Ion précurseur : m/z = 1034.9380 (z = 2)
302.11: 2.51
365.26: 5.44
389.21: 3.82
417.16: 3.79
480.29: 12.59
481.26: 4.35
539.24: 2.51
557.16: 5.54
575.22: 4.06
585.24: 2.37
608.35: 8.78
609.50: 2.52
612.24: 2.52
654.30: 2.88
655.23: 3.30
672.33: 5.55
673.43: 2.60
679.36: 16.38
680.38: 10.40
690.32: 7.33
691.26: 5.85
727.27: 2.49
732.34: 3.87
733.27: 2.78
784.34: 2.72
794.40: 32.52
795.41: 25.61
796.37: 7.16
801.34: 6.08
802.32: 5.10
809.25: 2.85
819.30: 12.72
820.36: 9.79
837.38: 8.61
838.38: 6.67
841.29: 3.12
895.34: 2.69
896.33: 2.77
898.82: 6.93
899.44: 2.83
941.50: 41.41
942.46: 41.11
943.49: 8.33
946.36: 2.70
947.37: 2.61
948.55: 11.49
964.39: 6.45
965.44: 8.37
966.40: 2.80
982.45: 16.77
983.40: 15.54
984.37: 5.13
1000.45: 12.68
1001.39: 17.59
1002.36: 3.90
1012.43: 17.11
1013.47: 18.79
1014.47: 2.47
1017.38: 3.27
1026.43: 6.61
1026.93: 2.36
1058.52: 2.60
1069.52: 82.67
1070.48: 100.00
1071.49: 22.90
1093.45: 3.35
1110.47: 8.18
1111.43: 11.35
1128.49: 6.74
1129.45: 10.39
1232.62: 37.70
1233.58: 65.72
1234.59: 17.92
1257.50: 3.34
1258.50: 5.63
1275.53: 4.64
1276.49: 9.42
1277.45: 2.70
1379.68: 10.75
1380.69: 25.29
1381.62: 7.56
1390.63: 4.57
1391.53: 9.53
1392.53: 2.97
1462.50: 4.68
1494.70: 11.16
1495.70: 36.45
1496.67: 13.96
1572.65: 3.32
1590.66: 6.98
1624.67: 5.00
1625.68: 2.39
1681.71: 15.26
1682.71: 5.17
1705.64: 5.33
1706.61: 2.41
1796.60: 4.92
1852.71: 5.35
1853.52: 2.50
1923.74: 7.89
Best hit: SSVDGEDFYGAFDAQDFAK
Certainty: firm, 99%
Chemical formula: C92H125N21O34 | Error: -4.0 ppm | Backbone bonds with an ion: 12 of 18 | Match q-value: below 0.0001 | Taxon: Prymnesium parvum | Precursor neutral mass: 2067.861 Da | Order not shown by the fragments: S1-D4, G5-E6, F17-K19
Fragment matches:
365.26: y3+
389.21: b4+
480.29: y4+
481.26: y4+ 13C
557.16: b6-H2O+
575.22: b6+
608.35: y5+
609.50: y5+ 13C
672.33: b7-H2O+
673.43: b7-H2O+ 13C
679.36: y6+
690.32: b7+
794.40: y7+
819.30: b8-H2O+
837.38: b8+
941.50: y8+
982.45: b9-H2O+
1000.45: b9+
1012.43: y9+
1069.52: y10+
1110.47: b11-H2O+
1111.43: b11-NH3+
1128.49: b11+
1232.62: y11+
1257.50: b12-H2O+
1275.53: b12+
1379.68: y12+
1390.63: b13+
1494.70: y13+
1572.65: b15-NH3+

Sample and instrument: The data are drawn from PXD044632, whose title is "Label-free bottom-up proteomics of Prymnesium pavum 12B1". The sample derives from Prymnesium parvum. The sample: strain: 12B1; material: lyophilized cell pellet; extract: tryptic peptides (urea/SDS lysate). Peptides were generated by digestion with trypsin. MS instrument: Orbitrap Fusion | fragmentation: CID. Fragments were measured at unit resolution, so match them within 0.5 m/z.